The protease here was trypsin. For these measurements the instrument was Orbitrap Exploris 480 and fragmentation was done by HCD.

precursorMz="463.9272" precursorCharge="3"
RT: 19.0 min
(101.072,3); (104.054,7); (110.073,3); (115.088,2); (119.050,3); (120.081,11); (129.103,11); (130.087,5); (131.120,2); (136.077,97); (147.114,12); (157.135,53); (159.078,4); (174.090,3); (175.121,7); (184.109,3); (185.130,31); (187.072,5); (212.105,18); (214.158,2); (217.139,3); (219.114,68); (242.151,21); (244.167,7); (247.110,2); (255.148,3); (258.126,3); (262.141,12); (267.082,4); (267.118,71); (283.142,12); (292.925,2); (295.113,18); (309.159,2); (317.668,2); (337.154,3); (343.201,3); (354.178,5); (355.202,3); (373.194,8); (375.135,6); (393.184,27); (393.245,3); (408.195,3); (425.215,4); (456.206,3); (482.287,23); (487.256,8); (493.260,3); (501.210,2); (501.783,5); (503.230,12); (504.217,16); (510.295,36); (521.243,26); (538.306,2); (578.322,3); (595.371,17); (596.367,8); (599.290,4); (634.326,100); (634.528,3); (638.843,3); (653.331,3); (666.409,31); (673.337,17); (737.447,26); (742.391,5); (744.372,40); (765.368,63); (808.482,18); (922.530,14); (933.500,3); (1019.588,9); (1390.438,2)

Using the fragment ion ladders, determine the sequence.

At charge 3+, a precursor m/z of 463.9272 gives a neutral mass of 1388.760 Da.

y ladder from the C-terminus, baseline water + proton = 19.018:
y1 175.121: +156.103 = R
y? 482.287: +307.166 = an open gap
y? 595.371: +113.084 = L/I
y? 666.409: +71.038 = A
y? 737.447: +71.038 = A
y? 808.482: +71.035 = A
y? 922.530: +114.048 = N
y? 1019.588: +97.058 = P
From the final y ion to the whole peptide (MH+): 370.18 = an open gap

From a start of one proton (1.007), the b ions read from the N-terminal end:
b2 185.130: +184.123 = a gap that could be A + L/I
b3 242.151: +57.021 = G
b? 653.331: +411.180 = an open gap

From b 242.151, y 1019.588 and the neutral mass: 129.04 = E

Putting the steps together: (184.123 Da)GEPNAAAL(307.166 Da)R. This is not a full sequence. L = Leu or Ile.

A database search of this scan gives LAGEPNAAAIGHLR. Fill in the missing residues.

Gap 184.123 -> LA (184.121)
Gap 307.166 -> GHL (307.164)
The whole peptide comes to 1388.752 Da, against 1388.760 measured.

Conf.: 99%
Fragment ions: [(110.073, "H immonium"), (157.135, "a2"), (175.121, "y1"), (185.130, "b2"), (214.158, "a3"), (242.151, "b3"), (283.142, "internal PNA"), (354.178, "internal PNAA"), (425.215, "internal PNAAA"), (482.287, "y4"), (501.783, "y10-17^2"), (510.295, "y10^2"), (595.371, "y5"), (638.843, "y13^2"), (653.331, "b7"), (666.409, "y6"), (737.447, "y7"), (808.482, "y8"), (922.530, "y9"), (1019.588, "y10")]
Looks chimeric with: YMIQMDK, 2+, precursor 464.72. Ions: y1 147.114, y2 262.141, b2 295.113, y3 393.184, b3 408.195, y4 521.243, y5 634.326, y6 765.368